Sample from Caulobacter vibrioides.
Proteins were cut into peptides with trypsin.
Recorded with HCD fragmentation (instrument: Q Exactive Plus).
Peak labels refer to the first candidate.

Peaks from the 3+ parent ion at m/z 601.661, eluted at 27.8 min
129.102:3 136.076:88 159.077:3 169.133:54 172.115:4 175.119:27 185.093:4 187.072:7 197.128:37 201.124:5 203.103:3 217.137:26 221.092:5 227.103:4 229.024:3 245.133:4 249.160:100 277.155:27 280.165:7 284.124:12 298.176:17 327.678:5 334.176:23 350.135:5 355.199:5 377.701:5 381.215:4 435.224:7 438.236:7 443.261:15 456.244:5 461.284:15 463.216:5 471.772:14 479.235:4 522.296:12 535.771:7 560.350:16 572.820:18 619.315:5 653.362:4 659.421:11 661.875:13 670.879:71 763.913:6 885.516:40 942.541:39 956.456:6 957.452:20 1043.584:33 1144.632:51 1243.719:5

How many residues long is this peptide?
A total of 17 residues.

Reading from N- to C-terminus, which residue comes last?
R, arginine.

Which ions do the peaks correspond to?
175.119 y1+ +R
461.284 y4+ +SAK
560.350 y5+ +V
659.421 y6+ +V
885.516 y8+ +PE
443.261 y8++
942.541 y9+ +G
471.772 y9++
1043.584 y10+ +T
522.296 y10++
1144.632 y11+ +T
572.820 y11++
670.879 y13++ +PV
763.913 y15++ +GE
277.155 b2+ +LY
334.176 b3+ +G
463.216 b4+ +E
661.875 y13-H2O++
249.160 a2+
435.224 a4+
159.077 int. TG
169.133 int. PV-CO
185.093 int. TT-H2O
187.072 int. GE
197.128 int. PV
201.124 int. VT
203.103 int. TT
221.092 int. YG
227.103 int. EP
280.165 int. PVT-H2O
284.124 int. GEP
298.176 int. PVT
350.135 int. YGE
456.244 int. PVTTG
136.076 imm. Y

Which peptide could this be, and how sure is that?
LYGEPVTTGPEVVSAKR - 99%

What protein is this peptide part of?
Sialic acid-specific 9-O-acetylesterase (CCNA_03151, A0A0H3CCH7), residues 536 to 552.